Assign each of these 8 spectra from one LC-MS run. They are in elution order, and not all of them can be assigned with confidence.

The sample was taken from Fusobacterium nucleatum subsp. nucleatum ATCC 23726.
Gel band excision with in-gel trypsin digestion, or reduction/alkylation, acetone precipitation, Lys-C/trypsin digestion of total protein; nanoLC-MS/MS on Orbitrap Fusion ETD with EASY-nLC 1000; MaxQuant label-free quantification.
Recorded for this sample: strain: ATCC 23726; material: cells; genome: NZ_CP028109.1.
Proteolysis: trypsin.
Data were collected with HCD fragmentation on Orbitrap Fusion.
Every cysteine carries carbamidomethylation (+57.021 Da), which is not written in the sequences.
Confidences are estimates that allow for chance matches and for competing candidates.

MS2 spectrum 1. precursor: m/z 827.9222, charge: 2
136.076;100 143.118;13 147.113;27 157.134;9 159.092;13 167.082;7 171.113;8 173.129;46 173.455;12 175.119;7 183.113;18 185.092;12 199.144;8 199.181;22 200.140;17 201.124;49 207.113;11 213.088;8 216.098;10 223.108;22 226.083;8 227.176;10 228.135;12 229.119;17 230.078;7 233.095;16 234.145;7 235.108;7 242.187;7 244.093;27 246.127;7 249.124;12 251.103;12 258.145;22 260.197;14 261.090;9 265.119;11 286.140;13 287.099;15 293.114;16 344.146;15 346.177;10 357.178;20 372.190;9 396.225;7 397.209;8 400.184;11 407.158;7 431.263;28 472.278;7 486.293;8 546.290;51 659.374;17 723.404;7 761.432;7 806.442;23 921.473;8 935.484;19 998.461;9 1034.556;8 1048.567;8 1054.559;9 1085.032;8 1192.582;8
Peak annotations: 147.113 [y(1) +K], 260.197 [y(2) +I], 431.263 [y(4) +GN], 546.290 [y(5) +N[Deamidated]], 659.374 [y(6) +L], 806.442 [y(7) +F], 935.484 [y(8) +E], 1048.567 [y(9) +L], 201.124 [b(2) +LS], 242.187 [y(2)-H2O], 183.113 [b(2)-H2O], 346.177 [b(3)-H2O], 173.129 [a(2)], 200.140 [int(NL-CO)], 216.098 [int(EN-CO)], 223.108 [int(SY-CO)], 226.083 [int(EN-H2O)], 228.135 [int(NL)], 229.119 [int(LN[Deamidated])], 244.093 [int(EN)], 251.103 [int(SY)], 265.119 [int(YE-CO)], 286.140 [int(LN[Deamidated]G)], 287.099 [int(N[Deamidated]GN)], 293.114 [int(YE)], 357.178 [int(ENL)], 400.184 [int(LN[Deamidated]GN)], 407.158 [int(YEN)], 136.076 [imm. Y]
Best match: LSYENLEFLN[Deamidated]GNIK
Est. probability: 0.98
Mass error: +2.9 ppm; Share of listed intensity explained: 65%; Bonds covered: 9 of 13; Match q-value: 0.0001; Neutral mass: 1653.830 Da

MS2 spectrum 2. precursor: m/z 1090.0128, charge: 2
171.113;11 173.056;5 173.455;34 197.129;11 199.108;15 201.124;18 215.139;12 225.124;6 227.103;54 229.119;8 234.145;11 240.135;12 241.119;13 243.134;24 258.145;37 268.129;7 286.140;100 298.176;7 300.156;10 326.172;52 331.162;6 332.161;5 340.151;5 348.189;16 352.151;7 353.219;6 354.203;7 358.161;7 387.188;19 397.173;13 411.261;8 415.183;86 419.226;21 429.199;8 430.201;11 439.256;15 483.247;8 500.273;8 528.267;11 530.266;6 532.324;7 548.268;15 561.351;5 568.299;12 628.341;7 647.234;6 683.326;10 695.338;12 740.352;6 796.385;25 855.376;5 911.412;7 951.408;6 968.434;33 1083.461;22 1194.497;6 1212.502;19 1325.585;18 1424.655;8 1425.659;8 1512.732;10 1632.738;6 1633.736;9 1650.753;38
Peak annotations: 234.145 [y(2) +SK], 348.189 [y(3) +N], 419.226 [y(4) +A], 548.268 [y(5) +E], 695.338 [y(6) +F], 796.385 [y(7) +T], 911.412 [y(8) +D], 968.434 [y(9) +G], 1083.461 [y(10) +D], 1212.502 [y(11) +E], 1325.585 [y(12) +I], 1424.655 [y(13) +V], 1650.753 [y(15) +PE], 173.056 [b(2) +DG], 286.140 [b(3) +I], 415.183 [b(4) +E], 528.267 [b(5) +I], 331.162 [y(3)-NH3], 951.408 [y(9)-NH3], 1194.497 [y(11)-H2O], 1632.738 [y(15)-H2O], 1633.736 [y(15)-NH3], 268.129 [b(3)-H2O], 397.173 [b(4)-H2O], 258.145 [a(3)], 387.188 [a(4)], 500.273 [a(5)], 171.113 [int(GI)], 199.108 [int(PE-CO)], 201.124 [int(EV-CO)], 215.139 [int(IE-CO)], 225.124 [int(IE-H2O)], 227.103 [int(PE)], 229.119 [int(EV)], 243.134 [int(IE)], 300.156 [int(GIE)], 326.172 [int(PEV)], 340.151 [int(IED-H2O)], 358.161 [int(IED)], 439.256 [int(IPEV)], 568.299 [int(PEVIE)], 683.326 [int(PEVIED)], 1425.659 [y(13) 13C]
Best match: DGIEIPEVIEDGDTFEANSK as its M+1 isotope
Est. probability: 0.99
Share of listed intensity explained: 82%; Bonds covered: 16 of 19; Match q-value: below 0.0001; Neutral mass: 2178.011 Da (M+1 peak)

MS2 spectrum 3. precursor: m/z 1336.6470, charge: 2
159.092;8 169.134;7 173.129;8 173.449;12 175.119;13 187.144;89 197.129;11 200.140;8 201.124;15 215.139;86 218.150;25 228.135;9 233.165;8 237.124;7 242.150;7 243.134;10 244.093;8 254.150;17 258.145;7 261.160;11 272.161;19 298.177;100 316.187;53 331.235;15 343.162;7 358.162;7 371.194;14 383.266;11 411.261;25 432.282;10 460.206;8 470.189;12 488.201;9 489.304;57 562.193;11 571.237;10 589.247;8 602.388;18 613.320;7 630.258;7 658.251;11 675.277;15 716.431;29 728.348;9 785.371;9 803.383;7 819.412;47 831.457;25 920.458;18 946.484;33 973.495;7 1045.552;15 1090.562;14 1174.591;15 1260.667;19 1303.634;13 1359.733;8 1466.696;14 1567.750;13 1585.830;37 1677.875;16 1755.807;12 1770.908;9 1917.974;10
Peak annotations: 218.150 [y(2) +AK], 331.235 [y(3) +I], 432.282 [y(4) +T], 489.304 [y(5) +G], 602.388 [y(6) +I], 716.431 [y(7) +N], 831.457 [y(8) +D], 946.484 [y(9) +D], 1045.552 [y(10) +V], 1174.591 [y(11) +E], 1303.634 [y(12) +E], 1466.696 [y(13) +Y], 1567.750 [y(14) +T], 1755.807 [y(16) +GM], 215.139 [b(2) +TL], 316.187 [b(3) +T], 803.383 [b(8)], 200.140 [y(2)-H2O], 201.124 [y(2)-NH3], 197.129 [b(2)-H2O], 298.177 [b(3)-H2O], 411.261 [b(4)-H2O], 613.320 [b(6)-H2O], 728.348 [b(7)-H2O], 785.371 [b(8)-H2O], 187.144 [a(2)], 228.135 [int(NI)], 254.150 [int(IGT-H2O)], 272.161 [int(IGT)], 343.162 [int(DNI)], 358.162 [int(EEV)]
Best match: TLTISDN[Deamidated]GIGMTYEEVDDNIGTIAK as its M+1 isotope
Est. probability: 0.85
Alternatives: TLTISDNGIGMTYEEVDDNIGTIAK as its M+2 isotope 0.05
The 1 Da shift has two readings: isotope or deamidation.
Share of listed intensity explained: 65%; Bonds covered: 17 of 24; Neutral mass: 2671.279 Da (M+1 peak)

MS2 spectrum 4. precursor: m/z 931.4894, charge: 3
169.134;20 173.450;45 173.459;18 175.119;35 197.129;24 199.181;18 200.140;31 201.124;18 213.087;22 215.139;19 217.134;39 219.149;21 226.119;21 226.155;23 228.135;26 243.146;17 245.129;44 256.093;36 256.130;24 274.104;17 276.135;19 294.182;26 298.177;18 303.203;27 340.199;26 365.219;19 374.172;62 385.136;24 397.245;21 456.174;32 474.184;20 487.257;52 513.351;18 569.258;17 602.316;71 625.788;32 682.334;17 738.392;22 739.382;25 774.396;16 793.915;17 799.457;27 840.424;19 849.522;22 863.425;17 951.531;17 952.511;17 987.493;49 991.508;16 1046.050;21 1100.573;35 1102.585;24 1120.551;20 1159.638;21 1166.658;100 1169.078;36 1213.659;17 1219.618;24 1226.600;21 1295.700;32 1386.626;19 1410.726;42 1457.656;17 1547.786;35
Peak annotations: 175.119 [y(1) +R], 849.522 [y(7)], 1166.658 [y(10) +PGY], 1295.700 [y(11) +E], 1410.726 [y(12) +D], 1547.786 [y(13) +H], 774.396 [y(13)++], 1046.050 [y(18)++], 1102.585 [y(19)++ +L], 274.104 [b(3) +N[Deamidated]GT], 474.184 [b(5) +EA], 256.093 [b(3)-H2O], 385.136 [b(4)-H2O], 456.174 [b(5)-H2O], 569.258 [b(6)-H2O]
Best match: N[Deamidated]GTEALLTSINKHDEPGYYSVLLVR as its M+2 isotope
Est. probability: 0.90
Share of listed intensity explained: 27%; Bonds covered: 10 of 24; Neutral mass: 2791.446 Da (M+2 peak)

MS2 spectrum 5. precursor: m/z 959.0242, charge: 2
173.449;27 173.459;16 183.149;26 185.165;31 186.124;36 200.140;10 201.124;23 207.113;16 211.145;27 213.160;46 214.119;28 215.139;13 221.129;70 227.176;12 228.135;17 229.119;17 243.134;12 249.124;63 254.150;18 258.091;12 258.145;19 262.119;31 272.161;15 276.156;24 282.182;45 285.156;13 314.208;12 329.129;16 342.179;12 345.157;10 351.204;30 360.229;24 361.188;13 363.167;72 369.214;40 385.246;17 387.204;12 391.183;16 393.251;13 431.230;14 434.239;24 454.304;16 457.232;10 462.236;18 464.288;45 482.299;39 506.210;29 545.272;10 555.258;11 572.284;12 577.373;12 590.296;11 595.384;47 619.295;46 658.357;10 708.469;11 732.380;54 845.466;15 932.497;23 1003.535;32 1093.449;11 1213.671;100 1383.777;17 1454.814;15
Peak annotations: 276.156 [y(2) +EK], 391.183 [y(3) +D], 506.210 [y(4) +D], 619.295 [y(5) +I], 732.380 [y(6) +I], 845.466 [y(7) +I], 932.497 [y(8) +S], 1003.535 [y(9) +A], 1213.671 [y(11) +PI], 1383.777 [y(13) +GL], 1454.814 [y(14) +A], 249.124 [b(2) +TF], 363.167 [b(3) +N], 462.236 [b(4) +V], 590.296 [b(6) +AG], 258.145 [y(2)-H2O], 345.157 [b(3)-H2O], 572.284 [b(6)-H2O], 221.129 [a(2)], 434.239 [a(4)], 183.149 [int(LP-CO)], 186.124 [int(NV-CO)], 201.124 [int(SI)], 211.145 [int(LP)], 214.119 [int(NV)], 227.176 [int(II)], 228.135 [int(VAG)], 229.119 [int(ID)], 254.150 [int(IAS-H2O)], 262.119 [int(FN)], 272.161 [int(IAS)], 282.182 [int(PIA)], 285.156 [int(NVA)], 314.208 [int(SII)], 342.179 [int(NVAG)], 361.188 [int(FNV)], 369.214 [int(PIAS)], 385.246 [int(IASI)], 457.232 [int(IIDD)], 482.299 [int(PIASI)], 595.384 [int(PIASII)]
Best match: TFNVAGLPIASIIIDDEK as its M+1 isotope
Est. probability: 0.99
Share of listed intensity explained: 74%; Bonds covered: 14 of 17; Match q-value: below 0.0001; Neutral mass: 1916.034 Da (M+1 peak)

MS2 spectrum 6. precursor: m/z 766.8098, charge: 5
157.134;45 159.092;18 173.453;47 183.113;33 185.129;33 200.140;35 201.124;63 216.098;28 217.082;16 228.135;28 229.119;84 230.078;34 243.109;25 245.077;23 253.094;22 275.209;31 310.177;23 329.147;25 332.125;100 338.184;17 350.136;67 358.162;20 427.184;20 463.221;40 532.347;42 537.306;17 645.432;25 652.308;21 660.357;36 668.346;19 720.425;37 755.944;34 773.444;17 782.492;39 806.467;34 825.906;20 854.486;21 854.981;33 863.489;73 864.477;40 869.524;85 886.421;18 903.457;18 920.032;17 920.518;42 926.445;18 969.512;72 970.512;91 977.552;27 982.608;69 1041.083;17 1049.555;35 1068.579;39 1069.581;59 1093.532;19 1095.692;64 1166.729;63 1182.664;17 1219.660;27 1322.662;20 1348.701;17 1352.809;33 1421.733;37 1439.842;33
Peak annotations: 275.209 [y(2) +KK], 532.347 [y(5) +SGI], 645.432 [y(6) +I], 782.492 [y(7) +H], 869.524 [y(8) +S], 982.608 [y(9) +L], 1095.692 [y(10) +L], 1166.729 [y(11) +A], 1352.809 [y(12) +W], 1439.842 [y(13) +S], 720.425 [y(13)++], 755.944 [y(14)++ +A], 806.467 [y(15)++ +T], 863.489 [y(16)++ +N], 920.032 [y(17)++ +I], 1041.083 [y(20)++ +GAN], 229.119 [b(2) +LD], 358.162 [b(3) +E], 886.421 [b(8)], 1322.662 [b(12)], 1421.733 [b(13) +V], 903.457 [b(17)++], 854.486 [y(16)-H2O++], 854.981 [y(16)-NH3++], 427.184 [b(4)-H2O], 201.124 [a(2)], 157.134 [int(AL-CO)], 185.129 [int(AL)], 200.140 [int(NI-CO)], 216.098 [int(NT)], 217.082 [int(ES)], 228.135 [int(NI)], 230.078 [int(DN)], 243.109 [int(GAN)], 245.077 [int(DE)], 329.147 [int(DNV)], 338.184 [int(ISH)], 159.092 [imm. W]
Best match: LDESLDNVISHVVNNVGANINTASWALLSHISGIKK as its M+1 isotope
Est. probability: 0.40
Alternatives: LDESLDNVISHVVNN[Deamidated]VGANINTASWALLSHISGIKK 0.35; LDESLDNVISHVVN[Deamidated]NVGANINTASWALLSHISGIKK 0.20; LDESLDNVISHVVNNVGAN[Deamidated]INTASWALLSHISGIKK 0.05
The 1 Da shift has two readings: isotope or deamidation.
Neutral mass: 3829.013 Da (M+1 peak)

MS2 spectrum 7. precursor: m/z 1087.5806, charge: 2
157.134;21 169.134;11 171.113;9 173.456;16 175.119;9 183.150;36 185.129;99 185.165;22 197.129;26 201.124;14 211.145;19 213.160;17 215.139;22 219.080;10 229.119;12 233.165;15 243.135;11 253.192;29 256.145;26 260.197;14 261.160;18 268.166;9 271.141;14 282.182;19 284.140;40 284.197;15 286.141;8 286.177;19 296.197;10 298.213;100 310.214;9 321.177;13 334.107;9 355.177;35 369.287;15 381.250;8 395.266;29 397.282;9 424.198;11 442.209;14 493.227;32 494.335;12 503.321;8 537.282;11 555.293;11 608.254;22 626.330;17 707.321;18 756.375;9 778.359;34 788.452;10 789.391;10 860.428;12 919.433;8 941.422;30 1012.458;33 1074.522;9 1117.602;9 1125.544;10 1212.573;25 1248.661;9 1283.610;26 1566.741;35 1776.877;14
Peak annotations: 321.177 [y(3) +SSK], 493.227 [y(5) +GD], 608.254 [y(6) +D], 707.321 [y(7) +V], 778.359 [y(8) +A], 941.422 [y(9) +Y], 1012.458 [y(10) +A], 1125.544 [y(11) +L], 1212.573 [y(12) +S], 1283.610 [y(13) +A], 1566.741 [y(15) +PW], 1776.877 [y(17) +PI], 185.129 [b(2) +IA], 298.213 [b(3) +I], 397.282 [b(4) +V], 494.335 [b(5) +P], 157.134 [a(2)], 369.287 [a(4)], 169.134 [int(VP-CO)], 171.113 [int(AV)], 183.150 [int(PI-CO)], 185.165 [int(IV-CO)], 197.129 [int(VP)], 201.124 [int(SL)], 211.145 [int(PI)], 213.160 [int(IV)], 256.145 [int(PW-CO)], 284.140 [int(PW)], 284.197 [int(AIV)], 286.141 [int(AVD)], 310.214 [int(IVP)], 355.177 [int(PWA)], 381.250 [int(AIVP)], 442.209 [int(PWAS)], 555.293 [int(PWASL)], 626.330 [int(PWASLA)]
Best match: IAIVPIPWASLAYAVDGDSSK as its M+1 isotope
Est. probability: 0.99
Share of listed intensity explained: 70%; Bonds covered: 15 of 20; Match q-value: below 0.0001; Neutral mass: 2173.147 Da (M+1 peak)

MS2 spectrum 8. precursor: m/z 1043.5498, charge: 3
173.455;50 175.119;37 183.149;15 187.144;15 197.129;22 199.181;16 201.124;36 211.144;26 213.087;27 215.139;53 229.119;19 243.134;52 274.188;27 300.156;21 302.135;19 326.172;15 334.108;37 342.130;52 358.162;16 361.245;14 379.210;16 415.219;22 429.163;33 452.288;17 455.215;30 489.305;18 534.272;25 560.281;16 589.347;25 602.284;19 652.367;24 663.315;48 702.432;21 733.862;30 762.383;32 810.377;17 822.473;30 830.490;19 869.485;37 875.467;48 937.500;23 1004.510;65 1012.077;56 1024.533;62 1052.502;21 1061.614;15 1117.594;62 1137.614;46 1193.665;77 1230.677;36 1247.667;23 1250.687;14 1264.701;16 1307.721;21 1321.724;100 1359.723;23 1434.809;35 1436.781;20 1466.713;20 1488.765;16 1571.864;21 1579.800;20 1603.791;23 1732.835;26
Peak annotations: 361.245 [y(3) +TIK], 489.305 [y(4) +Q], 652.367 [y(5) +Y], 822.473 [y(7) +GL], 937.500 [y(8) +N[Deamidated]], 1024.533 [y(9) +S], 1137.614 [y(10) +L], 1307.721 [y(12) +GI], 215.139 [b(2) +IT], 415.219 [b(4) +EA], 1466.713 [b(13)], 733.862 [b(13)++], 1579.800 [b(14) +L], 197.129 [b(2)-H2O], 326.172 [b(3)-H2O], 187.144 [a(2)], 300.156 [int(IEG)], 302.135 [int(TEA)], 379.210 [int(IQH)]
Best match: ITEALEIQHTTNDLIEGILSN[Deamidated]GLYQTIK
Est. probability: 0.99
Mass error: -0.4 ppm; Share of listed intensity explained: 25%; Bonds covered: 12 of 27; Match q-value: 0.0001; Neutral mass: 3127.628 Da